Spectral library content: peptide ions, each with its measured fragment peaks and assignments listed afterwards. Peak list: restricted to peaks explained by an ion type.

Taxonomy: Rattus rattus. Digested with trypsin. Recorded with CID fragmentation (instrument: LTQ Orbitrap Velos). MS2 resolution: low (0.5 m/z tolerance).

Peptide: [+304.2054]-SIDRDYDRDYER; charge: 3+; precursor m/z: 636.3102
  (369.92 0.367) y5++
  (392.31 0.190) b1
  (467.30 1.000) y3
  (468.27 0.192) y3 iso1
  (508.75 0.660) y7++
  (557.43 0.193) y8-H2O++
  (564.34 0.233) y4-H2O
  (566.39 0.318) y8++
  (576.40 0.273) b7-H2O++
  (578.49 0.241) b11+++
  (582.30 0.388) y4
  (721.16 0.680) b9++
  (738.35 0.280) y5
  (867.10 0.767) b11++
  (891.60 0.759) b5
  (892.57 0.301) b5 iso1
How sure: 99%

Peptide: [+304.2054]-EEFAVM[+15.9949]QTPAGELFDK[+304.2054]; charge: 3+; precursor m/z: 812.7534
  (451.42 0.248) y1
  (566.43 0.397) y2
  (591.06 0.570) y8++
  (620.12 0.147) b8-H2O++
  (629.06 1.000) b8++
  (704.16 0.140) b10-H2O++
  (710.42 0.142) b3
  (713.47 0.983) y3
  (714.50 0.248) y3 iso1
  (779.23 0.115) y11++
  (781.51 0.252) b4
  (826.61 0.315) y4
  (827.60 0.131) y4 iso1
  (862.73 0.273) b13++
  (880.59 0.635) b5
  (881.57 0.229) b5 iso1
  (936.30 0.119) b14++
  (955.59 0.098) y5
  (1012.66 0.279) y6
  (1013.66 0.106) y6 iso1
  (1027.57 0.253) b6
  (1028.54 0.107) b6 iso1
  (1155.60 0.141) b7
  (1180.70 0.671) y8
  (1181.65 0.410) y8 iso1
  (1238.66 0.091) b8-H2O
  (1256.62 0.545) b8
  (1257.65 0.385) b8 iso1
How sure: 99%

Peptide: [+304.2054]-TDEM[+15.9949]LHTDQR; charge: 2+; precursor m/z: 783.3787
  (286.23 0.122) y2-NH3
  (303.23 1.000) y2
  (503.31 0.077) b2-H2O
  (519.28 0.094) y4
  (521.28 0.570) b2
  (522.33 0.103) b2 iso1
  (650.39 0.139) b3
  (656.31 0.173) y5
  (910.57 0.080) b5
  (1027.53 0.069) y8-H2O
  (1045.49 0.322) y8
  (1046.55 0.126) y8 iso1
  (1047.55 0.075) b6
  (1160.50 0.091) y9
  (1245.61 0.159) b8-H2O
  (1263.56 0.649) b8
  (1264.56 0.293) b8 iso1
How sure: 99%

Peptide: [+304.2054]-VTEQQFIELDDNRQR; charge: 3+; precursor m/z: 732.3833
  (287.35 0.473) y4++
  (344.81 0.251) y5++
  (404.33 0.307) b1
  (458.85 0.153) y7++
  (573.33 0.227) y4
  (634.39 0.199) b3
  (653.52 0.117) y10++
  (688.39 0.241) y5
  (689.49 0.104) y5 iso1
  (762.51 0.103) b4
  (781.68 0.217) y12++
  (890.54 0.231) b5
  (896.76 1.000) y14++
  (947.02 0.393) b13++
  (1011.34 0.133) b14++
  (1028.48 0.327) y8-NH3
  (1037.68 0.109) b6
  (1507.73 0.140) b10
  (1622.84 0.104) b11
How sure: 99%

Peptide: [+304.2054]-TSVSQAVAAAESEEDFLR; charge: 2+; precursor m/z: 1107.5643
  (435.29 0.360) y3
  (550.25 0.172) y4
  (574.31 0.165) b3-H2O
  (592.37 0.221) b3
  (679.43 0.190) b4 or y5
  (789.40 0.189) b5-H2O
  (807.52 0.271) b5
  (878.57 0.645) b6
  (879.61 0.228) b6 iso1
  (895.45 0.454) y7
  (896.56 0.249) y7 iso1
  (977.61 0.563) b7
  (978.61 0.208) b7 iso1
  (1024.53 0.258) y8
  (1048.67 0.430) b8
  (1049.63 0.183) b8 iso1
  (1119.64 0.234) b9
  (1166.54 0.521) y10
  (1167.54 0.279) y10 iso1
  (1190.72 0.183) b10
  (1237.57 1.000) y11
  (1238.57 0.596) y11 iso1
  (1319.70 0.179) b11
  (1336.61 0.401) y12
  (1337.62 0.324) y12 iso1
  (1407.64 0.367) y13
  (1408.67 0.304) y13 iso1
  (1535.67 0.169) y14
  (1536.70 0.153) y14 iso1
  (1622.67 0.600) y15
  (1623.70 0.584) y15 iso1
  (1721.73 0.145) y16
  (1722.77 0.177) y16 iso1
  (1779.79 0.292) b15
  (1780.80 0.239) b15 iso1
  (1808.82 0.368) y17
  (1809.83 0.441) y17 iso1
  (1909.93 0.439) b16-NH3
  (1911.01 0.619) b16-NH3 iso1
How sure: 99%

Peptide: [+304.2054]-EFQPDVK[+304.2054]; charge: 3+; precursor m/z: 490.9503
  (276.19 0.135) y2++
  (355.43 0.149) b3++
  (381.96 1.000) y4++
  (434.35 0.323) b1
  (435.33 0.038) b1 iso1
  (451.40 0.555) y1
  (461.39 0.072) b5++
  (510.98 0.201) b6++
  (519.45 0.029) y6++
  (550.41 0.102) y2
  (581.35 0.110) b2
  (709.46 0.610) b3
  (710.42 0.161) b3 iso1
  (744.55 0.027) y4-H2O
  (762.56 0.355) y4
  (763.53 0.127) y4 iso1
  (921.54 0.088) b5
  (922.53 0.037) b5 iso1
How sure: 99%